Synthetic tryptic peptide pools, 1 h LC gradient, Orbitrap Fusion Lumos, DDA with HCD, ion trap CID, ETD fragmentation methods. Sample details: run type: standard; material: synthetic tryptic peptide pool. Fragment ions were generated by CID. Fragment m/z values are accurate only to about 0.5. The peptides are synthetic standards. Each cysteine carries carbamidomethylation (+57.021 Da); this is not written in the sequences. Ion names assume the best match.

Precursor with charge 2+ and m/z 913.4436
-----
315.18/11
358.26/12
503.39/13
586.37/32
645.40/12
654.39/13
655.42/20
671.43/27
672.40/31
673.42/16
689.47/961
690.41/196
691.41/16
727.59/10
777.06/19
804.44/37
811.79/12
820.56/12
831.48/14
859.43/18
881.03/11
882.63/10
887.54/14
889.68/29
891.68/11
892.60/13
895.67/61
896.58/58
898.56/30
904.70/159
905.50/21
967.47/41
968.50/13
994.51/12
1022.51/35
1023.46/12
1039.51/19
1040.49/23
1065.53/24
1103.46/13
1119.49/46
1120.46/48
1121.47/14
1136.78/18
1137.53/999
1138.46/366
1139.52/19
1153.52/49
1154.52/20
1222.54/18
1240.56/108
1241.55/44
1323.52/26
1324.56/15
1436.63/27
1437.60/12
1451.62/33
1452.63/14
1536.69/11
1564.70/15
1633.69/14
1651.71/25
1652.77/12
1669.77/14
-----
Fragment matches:
y5: 689.47
y6 +D: 804.44
y7 +Y: 967.47
y8 +W: 1153.52
y9 +S: 1240.56
b5: 586.37
b7 +SW: 859.43
b8 +Y: 1022.51
b9 +D: 1137.53
b10 +W: 1323.52
b11 +Q: 1451.62
b12 +L: 1564.70
b13 +S: 1651.71
y5-H2O: 671.43
y5-NH3: 672.40
y11-NH3: 1436.63
b6-H2O: 655.42
b9-H2O: 1119.49
b9-NH3: 1120.46
p-H2O++: 904.70
y5 iso1: 690.41
y7 iso1: 968.50
b8 iso1: 1023.46
b9-NH3 iso1: 1121.47
b9 iso1: 1138.46
y8 iso1: 1154.52
y9 iso1: 1241.55
b10 iso1: 1324.56
y11-NH3 iso1: 1437.60
b11 iso1: 1452.63
b13 iso1: 1652.77
Ranking: {"WSVGRSWYDWQLSR": "99%"}
Modified residues: none
Monoisotopic mass: 1824.8696 Da
Matched intensity: 85%
Backbone bonds with an ion: 9 of 13
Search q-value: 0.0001
Measured neutral mass: 1824.873 Da
Order not fixed by the main ion series: W1-R5